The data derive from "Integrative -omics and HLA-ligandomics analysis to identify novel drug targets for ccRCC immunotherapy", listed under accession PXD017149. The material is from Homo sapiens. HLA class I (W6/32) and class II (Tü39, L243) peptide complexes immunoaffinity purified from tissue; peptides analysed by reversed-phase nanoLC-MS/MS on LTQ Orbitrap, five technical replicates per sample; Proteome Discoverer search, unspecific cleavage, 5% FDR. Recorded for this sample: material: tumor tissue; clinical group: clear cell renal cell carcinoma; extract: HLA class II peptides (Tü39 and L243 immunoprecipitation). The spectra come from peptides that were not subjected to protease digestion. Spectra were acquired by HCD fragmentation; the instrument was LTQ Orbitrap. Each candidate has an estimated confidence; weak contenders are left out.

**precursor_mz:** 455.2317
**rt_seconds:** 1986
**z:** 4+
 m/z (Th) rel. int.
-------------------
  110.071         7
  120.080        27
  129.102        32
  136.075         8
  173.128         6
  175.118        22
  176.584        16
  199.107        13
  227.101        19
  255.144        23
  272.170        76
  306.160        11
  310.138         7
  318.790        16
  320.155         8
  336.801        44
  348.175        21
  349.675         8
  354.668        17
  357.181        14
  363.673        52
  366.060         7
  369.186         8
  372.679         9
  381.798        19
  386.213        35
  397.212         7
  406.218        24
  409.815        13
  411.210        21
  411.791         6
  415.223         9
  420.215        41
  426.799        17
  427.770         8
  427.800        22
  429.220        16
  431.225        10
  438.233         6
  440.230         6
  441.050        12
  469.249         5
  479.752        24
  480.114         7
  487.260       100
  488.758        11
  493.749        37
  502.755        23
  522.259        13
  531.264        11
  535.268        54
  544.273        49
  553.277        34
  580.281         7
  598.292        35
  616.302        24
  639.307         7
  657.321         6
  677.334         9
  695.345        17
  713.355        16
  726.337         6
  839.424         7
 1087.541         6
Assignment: EPHRHSIFTPETNPR - confident
Elemental formula: C79H120N26O24; Calculated mass: 1816.8969 Da; Explained intensity: 62%; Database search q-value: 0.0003; Protein match: Plasminogen (PLG, P00747); Position in protein: 509-523
Fragment assignments: y4 (487.26) | y2 (272.17) | b6-H2O++ (363.67) | b9-H2O++ (544.27) | b7-H2O++ (420.22) | b8-H2O++ (493.75) | y5-H2O (598.29) | y3 (386.21) | b9++ (553.28) | immonium F (120.08) | y5 (616.30) | y2-NH3 (255.14) | b8++ (502.76) | y1 (175.12) | y6-H2O++ (348.18) | b2 (227.10) | y6-H2O (695.35) | b7++ (429.22) | y6 (713.36) | y6++ (357.18) | a2 (199.11) | int(HRH) (431.23) | b6++ (372.68) | b5-H2O++ (320.16) | b9+++ (369.19) | b7-H2O (839.42) | immonium H (110.07) | b5-H2O (639.31) | b5 (657.32) | b6-H2O (726.34) | b9-H2O (1087.54) | y4-H2O (469.25)